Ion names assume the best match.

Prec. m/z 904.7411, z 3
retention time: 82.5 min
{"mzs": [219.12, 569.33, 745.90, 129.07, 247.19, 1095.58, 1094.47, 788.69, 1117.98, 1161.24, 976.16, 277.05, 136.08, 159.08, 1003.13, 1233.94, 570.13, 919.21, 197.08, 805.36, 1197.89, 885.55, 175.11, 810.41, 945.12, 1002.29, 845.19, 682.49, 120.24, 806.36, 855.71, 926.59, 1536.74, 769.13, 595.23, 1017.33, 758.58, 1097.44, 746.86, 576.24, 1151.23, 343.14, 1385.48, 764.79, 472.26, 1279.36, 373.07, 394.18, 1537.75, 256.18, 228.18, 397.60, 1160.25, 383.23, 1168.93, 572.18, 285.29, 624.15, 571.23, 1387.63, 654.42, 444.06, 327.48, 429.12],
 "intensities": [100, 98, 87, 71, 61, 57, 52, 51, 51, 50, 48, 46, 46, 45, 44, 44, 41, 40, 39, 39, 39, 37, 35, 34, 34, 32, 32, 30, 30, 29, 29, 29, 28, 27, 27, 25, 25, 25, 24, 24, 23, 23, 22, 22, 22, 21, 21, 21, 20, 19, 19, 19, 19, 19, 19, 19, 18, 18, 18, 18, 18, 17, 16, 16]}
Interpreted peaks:
* 175.11 = y1 +R
* 595.23 = y4 +YKE
* 805.36 = y6 +PL
* 919.21 = y7 +N
* 1385.48 = y11
* 945.12 = y16^2+
* 1002.29 = y17^2+ +D
* 1095.58 = y18^2+ +W
* 1160.25 = y19^2+ +E
* 1233.94 = y20^2+ +F
* 855.71 = y21^3+ +V
* 247.19 = b2 +FV
* 394.18 = b3 +F
* 758.58 = b13^2+
* 1003.13 = b17^2+
* 1151.23 = y19-H2O^2+
* 219.12 = a2
* 136.08 = imm(Y)
* 159.08 = imm(W)
Top hit: FVFEWDASEDTSTDYNPLYKER (confident, 99%)
Mods: none
Elemental formula: C123H170N28O42
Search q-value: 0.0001
Protein: Probable ATP-dependent RNA helicase DDX23 (ddx23.S, A0A1L8H9N0)
Protein positions: 254-275

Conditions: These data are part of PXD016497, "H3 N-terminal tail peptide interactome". Sample origin: Xenopus laevis. Experimental condition: material: egg extract; extract: biotinylated H3.3 N-terminal tail peptide pull-down, streptavidin beads. Digestion enzyme: trypsin. For these measurements the instrument was Orbitrap Fusion and fragmentation was done by HCD. Fragment m/z values are accurate only to about 0.5.